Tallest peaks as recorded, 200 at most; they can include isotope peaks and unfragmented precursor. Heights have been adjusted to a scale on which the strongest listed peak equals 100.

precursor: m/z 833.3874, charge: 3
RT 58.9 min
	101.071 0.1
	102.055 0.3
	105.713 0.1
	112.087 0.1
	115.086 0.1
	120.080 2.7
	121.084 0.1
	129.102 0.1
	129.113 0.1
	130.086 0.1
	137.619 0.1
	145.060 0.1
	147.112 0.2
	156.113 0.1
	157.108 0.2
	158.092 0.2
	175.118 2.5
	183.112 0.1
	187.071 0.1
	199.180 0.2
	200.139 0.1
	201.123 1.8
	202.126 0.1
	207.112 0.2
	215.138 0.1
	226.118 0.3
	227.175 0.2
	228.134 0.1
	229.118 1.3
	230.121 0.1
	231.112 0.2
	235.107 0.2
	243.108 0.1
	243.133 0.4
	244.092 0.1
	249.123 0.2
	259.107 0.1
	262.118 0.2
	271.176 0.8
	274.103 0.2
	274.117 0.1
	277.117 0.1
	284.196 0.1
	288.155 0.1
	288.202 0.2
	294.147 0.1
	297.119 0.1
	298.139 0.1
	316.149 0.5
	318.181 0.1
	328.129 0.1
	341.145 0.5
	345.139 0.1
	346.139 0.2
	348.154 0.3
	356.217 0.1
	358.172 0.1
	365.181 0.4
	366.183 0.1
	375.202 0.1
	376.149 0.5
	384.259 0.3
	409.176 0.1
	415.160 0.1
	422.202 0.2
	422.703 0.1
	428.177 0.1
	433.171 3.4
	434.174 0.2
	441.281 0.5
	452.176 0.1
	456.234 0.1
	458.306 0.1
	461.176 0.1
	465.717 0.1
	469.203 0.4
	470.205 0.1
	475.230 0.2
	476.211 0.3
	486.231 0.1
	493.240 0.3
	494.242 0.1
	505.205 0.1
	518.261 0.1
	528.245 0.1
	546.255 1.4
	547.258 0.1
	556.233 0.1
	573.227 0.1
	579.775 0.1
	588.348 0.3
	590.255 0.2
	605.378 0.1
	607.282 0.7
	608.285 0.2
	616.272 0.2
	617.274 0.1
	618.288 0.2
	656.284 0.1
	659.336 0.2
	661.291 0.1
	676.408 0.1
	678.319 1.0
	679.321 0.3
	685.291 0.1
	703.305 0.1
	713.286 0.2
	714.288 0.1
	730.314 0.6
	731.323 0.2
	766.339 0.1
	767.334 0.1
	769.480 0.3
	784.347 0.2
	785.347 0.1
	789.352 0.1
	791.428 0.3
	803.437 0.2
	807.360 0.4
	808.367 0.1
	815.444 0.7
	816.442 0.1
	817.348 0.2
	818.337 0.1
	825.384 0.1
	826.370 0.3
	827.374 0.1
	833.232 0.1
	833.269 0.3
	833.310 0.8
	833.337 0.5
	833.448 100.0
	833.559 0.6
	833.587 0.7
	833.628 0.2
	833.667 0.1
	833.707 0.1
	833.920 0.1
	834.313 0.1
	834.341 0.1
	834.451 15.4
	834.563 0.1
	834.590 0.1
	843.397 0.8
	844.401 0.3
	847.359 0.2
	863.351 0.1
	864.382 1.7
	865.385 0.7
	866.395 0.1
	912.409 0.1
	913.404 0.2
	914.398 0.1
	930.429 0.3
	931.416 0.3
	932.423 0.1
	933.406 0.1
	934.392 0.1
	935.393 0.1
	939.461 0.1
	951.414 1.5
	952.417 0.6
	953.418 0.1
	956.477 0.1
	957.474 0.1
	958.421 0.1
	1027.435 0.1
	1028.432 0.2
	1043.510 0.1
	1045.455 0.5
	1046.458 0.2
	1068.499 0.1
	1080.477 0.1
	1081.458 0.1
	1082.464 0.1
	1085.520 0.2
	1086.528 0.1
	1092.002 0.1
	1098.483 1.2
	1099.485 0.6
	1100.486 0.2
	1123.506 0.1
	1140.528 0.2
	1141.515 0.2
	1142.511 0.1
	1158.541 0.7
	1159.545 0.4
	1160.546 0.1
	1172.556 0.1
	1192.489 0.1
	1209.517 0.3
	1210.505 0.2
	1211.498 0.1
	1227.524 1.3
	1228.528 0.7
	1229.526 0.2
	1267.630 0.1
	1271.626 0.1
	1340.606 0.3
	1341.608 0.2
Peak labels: y1 +K (147.112), y2 +W[+31.9898] (365.181), y3 +Q (493.240), y4 +N (607.282), y5 +A (678.319), y6 +E (807.360), y7 +G (864.382), y8 +S (951.414), y8^2 (476.211), y9 +F (1098.483), y10 +E (1227.524), y11 +I (1340.606), y18^2 (1092.002), b2 +DL (229.118), b3 +S (316.149), b6 +PQD (656.284), b7 +Q (784.347), b8 +F (931.416), b9 +N (1045.455), b10 +L (1158.541), b11 +I (1271.626), y1-H2O (129.102), y1-NH3 (130.086), y2-NH3 (348.154), y3-H2O (475.230), y4-NH3 (590.255), y5-NH3 (661.291), y6-H2O (789.352), y7-NH3 (847.359), y8-H2O (933.406), y8-NH3 (934.392), y9-H2O (1080.477), y9-NH3 (1081.458), y10-H2O (1209.517), y10-NH3 (1210.505), b3-H2O (298.139), b7-H2O (766.339), b8-H2O (913.404), b9-NH3 (1028.432), b10-H2O (1140.528), b10-NH3 (1141.515), a2 (201.123), a3 (288.155), internal-SG (145.060), internal-GE (187.071), internal-LI-CO (199.180), internal-NL-CO (200.139), internal-FS-CO (207.112), internal-IE-CO (215.138), internal-PQ (226.118), internal-LI (227.175), internal-NL (228.134), internal-FS (235.107), internal-NQ (243.108), internal-IE (243.133), internal-QD (244.092), internal-EF-CO (249.123), internal-EF-H2O (259.107), internal-FN (262.118), internal-SGE (274.103), internal-EF (277.117), internal-PQD (341.145), internal-SGEA (345.139), internal-LIE (356.217), internal-FNL (375.202), internal-SPQD (428.177), internal-NQW[+31.9898] (461.176), internal-PQDQ (469.203), internal-DQFN (505.205), internal-PQDQF (616.272), internal-PQDQFN (730.314), immonium Q (101.071), immonium E (102.055), immonium F (120.080), immonium F M+1 (121.084), a2 M+1 (202.126), b2 M+1 (230.121), y2 M+1 (366.183), internal-PQDQ M+1 (470.205), y3 M+1 (494.242), y4 M+1 (608.285), internal-PQDQF M+1 (617.274), y5 M+1 (679.321), internal-PQDQFN M+1 (731.323), b7 M+1 (785.347), y6 M+1 (808.367), y7 M+1 (865.385), y7 M+2 (866.395), b8 M+1 (932.423), y8-NH3 M+1 (935.393), y8 M+1 (952.417), y8 M+2 (953.418), b9 M+1 (1046.458), y9-NH3 M+1 (1082.464), y9 M+1 (1099.485), y9 M+2 (1100.486), b10-NH3 M+1 (1142.511), b10 M+1 (1159.545), b10 M+2 (1160.546), y10-NH3 M+1 (1211.498), y10 M+1 (1228.528), y10 M+2 (1229.526), y11 M+1 (1341.608)
Candidate: DLSPQDQFNLIEFSGEANQW[+31.9898]K
Conf.: 90%
Other possibilities: none
Mods: dioxidation on W20 | Elemental formula: C110H160N28O39 | Monoisotopic mass: 2497.1397 Da | Precursor mass error: +0.2 ppm | Matched intensity: 19% | Observed mass: 2497.140 Da | Residues whose order the peaks leave open: D1-L2, P4-D6

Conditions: Species sampled: Mus musculus. Sample conditions: material: blood plasma. Digested with trypsin. Fragmentation: HCD.